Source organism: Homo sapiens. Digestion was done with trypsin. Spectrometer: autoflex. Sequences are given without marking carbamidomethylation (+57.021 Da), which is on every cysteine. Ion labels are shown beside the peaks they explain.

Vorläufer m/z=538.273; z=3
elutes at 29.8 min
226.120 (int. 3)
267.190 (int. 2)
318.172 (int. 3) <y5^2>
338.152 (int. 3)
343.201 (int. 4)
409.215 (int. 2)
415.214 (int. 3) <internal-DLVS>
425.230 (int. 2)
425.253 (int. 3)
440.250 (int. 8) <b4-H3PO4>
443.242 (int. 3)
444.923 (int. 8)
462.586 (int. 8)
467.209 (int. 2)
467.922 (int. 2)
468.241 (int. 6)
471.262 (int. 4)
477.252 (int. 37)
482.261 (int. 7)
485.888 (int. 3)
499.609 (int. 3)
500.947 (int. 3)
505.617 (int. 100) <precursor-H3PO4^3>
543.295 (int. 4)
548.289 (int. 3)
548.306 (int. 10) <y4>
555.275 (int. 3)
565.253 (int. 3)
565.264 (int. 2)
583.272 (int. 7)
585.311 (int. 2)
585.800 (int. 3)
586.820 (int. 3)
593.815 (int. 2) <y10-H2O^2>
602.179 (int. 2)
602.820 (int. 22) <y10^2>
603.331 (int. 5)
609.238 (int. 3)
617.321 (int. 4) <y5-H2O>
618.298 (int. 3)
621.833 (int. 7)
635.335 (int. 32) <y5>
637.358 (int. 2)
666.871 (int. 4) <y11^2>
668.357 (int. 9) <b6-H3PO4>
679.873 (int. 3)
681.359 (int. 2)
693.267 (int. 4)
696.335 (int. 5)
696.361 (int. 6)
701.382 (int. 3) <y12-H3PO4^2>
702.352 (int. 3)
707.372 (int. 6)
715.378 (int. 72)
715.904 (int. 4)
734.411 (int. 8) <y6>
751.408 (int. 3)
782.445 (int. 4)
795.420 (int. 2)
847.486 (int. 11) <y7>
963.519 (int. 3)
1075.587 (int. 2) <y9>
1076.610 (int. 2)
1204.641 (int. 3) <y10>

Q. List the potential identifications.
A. LS[Phospho]KELDLVSHHVR
Reliability: 99%
Not ruled out: -

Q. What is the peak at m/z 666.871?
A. m/z 666.871 represents y11^2, namely the last 11 residues (KELDLVSHHVR), charge 2+.